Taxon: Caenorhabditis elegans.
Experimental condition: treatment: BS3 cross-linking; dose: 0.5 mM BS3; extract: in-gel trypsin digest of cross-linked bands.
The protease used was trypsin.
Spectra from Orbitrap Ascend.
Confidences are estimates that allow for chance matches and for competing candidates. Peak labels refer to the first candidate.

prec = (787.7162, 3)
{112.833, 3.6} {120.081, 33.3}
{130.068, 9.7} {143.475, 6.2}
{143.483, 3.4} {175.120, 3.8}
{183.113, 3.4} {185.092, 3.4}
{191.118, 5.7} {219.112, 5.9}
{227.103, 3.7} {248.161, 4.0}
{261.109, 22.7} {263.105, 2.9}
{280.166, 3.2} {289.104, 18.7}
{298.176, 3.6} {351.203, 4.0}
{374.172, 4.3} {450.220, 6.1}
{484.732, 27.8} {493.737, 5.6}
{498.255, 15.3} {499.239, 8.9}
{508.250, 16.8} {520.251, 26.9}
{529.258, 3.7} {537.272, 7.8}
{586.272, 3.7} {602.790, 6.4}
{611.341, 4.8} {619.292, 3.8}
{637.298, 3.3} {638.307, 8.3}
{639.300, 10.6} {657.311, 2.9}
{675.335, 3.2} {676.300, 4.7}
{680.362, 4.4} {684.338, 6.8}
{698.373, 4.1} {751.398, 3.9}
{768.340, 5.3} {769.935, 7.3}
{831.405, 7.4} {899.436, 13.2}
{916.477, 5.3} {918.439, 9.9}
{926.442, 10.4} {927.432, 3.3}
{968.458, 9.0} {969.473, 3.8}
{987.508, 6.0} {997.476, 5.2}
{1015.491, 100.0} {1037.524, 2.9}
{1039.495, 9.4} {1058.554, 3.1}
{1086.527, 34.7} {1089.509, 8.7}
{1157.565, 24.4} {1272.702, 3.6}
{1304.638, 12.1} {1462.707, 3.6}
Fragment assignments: 248.161 is y2 +TK; 537.272 is y5 +SAM; 684.338 is y6 +F; 831.405 is y7 +F; 918.439 is y8 +S; 1015.491 is y9 +P; 508.250 is y9(2+); 1086.527 is y10 +A; 1157.565 is y11 +A; 1304.638 is y12 +F; 1462.707 is y14 +SA; 289.104 is b2 +[+26.0157]-MM; 499.239 is b4 +PL; 586.272 is b5 +S; 657.311 is b6 +A; 899.436 is b8 +EI; 997.476 is y9-H2O; 639.300 is b6-H2O; 768.340 is b7-H2O; 968.458 is b9-H2O; 1039.495 is b10-H2O; 130.068 is a1; 261.109 is a2; 185.092 is int(PS); 191.118 is int(AF-CO); 219.112 is int(AF); 280.166 is int(PLS-H2O); 298.176 is int(PLS); 498.255 is int(PLSAE); 611.341 is int(PLSAEI); 637.298 is int(PSFFSA); 120.081 is immonium F
Hits:
- [+26.0157]-MMPLSAEISAFAAPSFFSAMTK (confidence 65%)
Precursor neutral mass: 2360.127 Da